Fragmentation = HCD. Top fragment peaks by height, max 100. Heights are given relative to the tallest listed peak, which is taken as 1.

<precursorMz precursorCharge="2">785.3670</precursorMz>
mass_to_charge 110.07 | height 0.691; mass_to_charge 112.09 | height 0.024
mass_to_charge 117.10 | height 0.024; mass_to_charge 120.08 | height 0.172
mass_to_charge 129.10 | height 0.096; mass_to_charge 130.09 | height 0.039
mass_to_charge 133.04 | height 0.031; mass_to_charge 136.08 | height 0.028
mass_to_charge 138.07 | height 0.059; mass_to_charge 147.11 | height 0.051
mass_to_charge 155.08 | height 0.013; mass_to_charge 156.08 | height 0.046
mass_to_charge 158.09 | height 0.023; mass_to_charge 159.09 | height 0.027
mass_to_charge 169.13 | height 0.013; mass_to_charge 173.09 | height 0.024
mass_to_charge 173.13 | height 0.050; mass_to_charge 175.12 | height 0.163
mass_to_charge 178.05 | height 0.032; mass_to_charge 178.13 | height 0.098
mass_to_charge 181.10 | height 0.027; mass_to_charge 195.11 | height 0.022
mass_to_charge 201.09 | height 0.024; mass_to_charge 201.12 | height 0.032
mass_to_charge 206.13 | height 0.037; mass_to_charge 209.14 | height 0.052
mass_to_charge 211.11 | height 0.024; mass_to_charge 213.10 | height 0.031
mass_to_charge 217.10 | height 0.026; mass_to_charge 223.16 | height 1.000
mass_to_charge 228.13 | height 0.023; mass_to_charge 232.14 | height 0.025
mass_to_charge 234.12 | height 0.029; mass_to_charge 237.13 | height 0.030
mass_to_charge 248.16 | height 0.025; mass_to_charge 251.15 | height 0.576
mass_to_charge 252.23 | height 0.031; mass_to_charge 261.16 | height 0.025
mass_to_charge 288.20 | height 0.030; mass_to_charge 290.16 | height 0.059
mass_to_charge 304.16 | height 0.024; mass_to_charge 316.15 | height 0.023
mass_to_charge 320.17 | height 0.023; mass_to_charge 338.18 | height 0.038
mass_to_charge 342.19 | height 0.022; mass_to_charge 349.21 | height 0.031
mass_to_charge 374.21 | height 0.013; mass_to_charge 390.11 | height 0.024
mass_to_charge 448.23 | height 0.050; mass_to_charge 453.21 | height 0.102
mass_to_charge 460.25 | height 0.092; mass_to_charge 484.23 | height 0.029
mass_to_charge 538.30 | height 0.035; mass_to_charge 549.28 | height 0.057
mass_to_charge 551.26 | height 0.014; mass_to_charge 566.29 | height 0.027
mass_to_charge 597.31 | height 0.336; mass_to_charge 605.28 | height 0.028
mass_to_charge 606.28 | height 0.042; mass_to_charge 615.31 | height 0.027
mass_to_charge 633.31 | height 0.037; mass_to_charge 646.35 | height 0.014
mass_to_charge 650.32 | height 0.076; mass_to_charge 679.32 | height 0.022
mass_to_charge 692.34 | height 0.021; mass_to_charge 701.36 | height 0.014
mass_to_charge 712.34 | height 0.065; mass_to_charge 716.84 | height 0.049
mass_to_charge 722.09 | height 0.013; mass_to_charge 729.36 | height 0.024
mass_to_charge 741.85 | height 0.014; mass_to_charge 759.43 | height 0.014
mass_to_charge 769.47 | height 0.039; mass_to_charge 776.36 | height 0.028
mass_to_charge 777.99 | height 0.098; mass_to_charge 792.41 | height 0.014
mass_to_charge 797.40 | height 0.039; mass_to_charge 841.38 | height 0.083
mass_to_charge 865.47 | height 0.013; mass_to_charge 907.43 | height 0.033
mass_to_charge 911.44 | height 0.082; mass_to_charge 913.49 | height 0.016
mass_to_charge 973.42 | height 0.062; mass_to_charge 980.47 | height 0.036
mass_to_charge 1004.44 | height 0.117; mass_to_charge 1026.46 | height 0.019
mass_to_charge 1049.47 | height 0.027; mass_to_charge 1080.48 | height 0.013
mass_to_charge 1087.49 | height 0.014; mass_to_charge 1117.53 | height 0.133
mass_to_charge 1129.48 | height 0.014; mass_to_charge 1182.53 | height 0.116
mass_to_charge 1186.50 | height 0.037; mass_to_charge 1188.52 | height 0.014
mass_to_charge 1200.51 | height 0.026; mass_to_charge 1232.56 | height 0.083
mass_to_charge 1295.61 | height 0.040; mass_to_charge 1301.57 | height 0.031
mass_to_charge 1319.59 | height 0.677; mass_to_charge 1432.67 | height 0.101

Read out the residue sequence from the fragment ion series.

The 2+ precursor at m/z 785.3670 corresponds to a neutral mass of 1568.719 Da.

Here is the y series, read from the C-terminus and starting from water plus a proton (19.018):
y1 156.08: +137.06 = H
y2 213.10: +57.02 = G
y4 484.23: +271.13 = possibly D + R
y5 597.31: +113.08 = L/I
y6 712.34: +115.03 = D
y7 841.38: +129.04 = E
y8 1004.44: +163.06 = Y
y9 1117.53: +113.09 = L/I
y10 1232.56: +115.03 = D
y11 1319.59: +87.03 = S
y12 1432.67: +113.08 = L/I
From the last y ion up to MH+: 137.06 = H

For the b series, read from the N-terminus and start from a proton (1.007):
b2 251.15: +250.14 = possibly H + L/I
b3 338.18: +87.03 = S
b4 453.21: +115.03 = D
b5 566.29: +113.08 = L/I
b6 729.36: +163.07 = Y
b8 973.42: +244.06 = possibly D + E

Result: HLSDLYEDL{271.13}GH, incomplete where a mass is shown. Leu and Ile weigh the same, so both are written L.

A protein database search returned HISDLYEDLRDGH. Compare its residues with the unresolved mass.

271.13: RD, 271.128 by calculation
The peptide's calculated mass is 1568.722 Da.

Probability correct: 99%
Identified fragments: {"y1": 156.08, "y2": 213.10, "y4": 484.23, "y5": 597.31, "y6": 712.34, "y7": 841.38, "y8": 1004.44, "y9": 1117.53, "y10": 1232.56, "y11": 1319.59, "y12": 1432.67, "y12(2+)": 716.84, "b2": 251.15, "b3": 338.18, "b4": 453.21, "b5": 566.29, "b6": 729.36, "b8": 973.42, "b11(2+)": 679.32, "y1-H2O": 138.07, "y11-H2O": 1301.57, "b3-H2O": 320.17, "a2": 223.16, "a5": 538.30, "a6": 701.36, "precursor-H2O(2+)": 776.36, "internal IS-CO": 173.13, "internal IS": 201.12, "internal ISD": 316.15, "imm. H": 110.07, "imm. R-NH3": 112.09, "imm. Y": 136.08}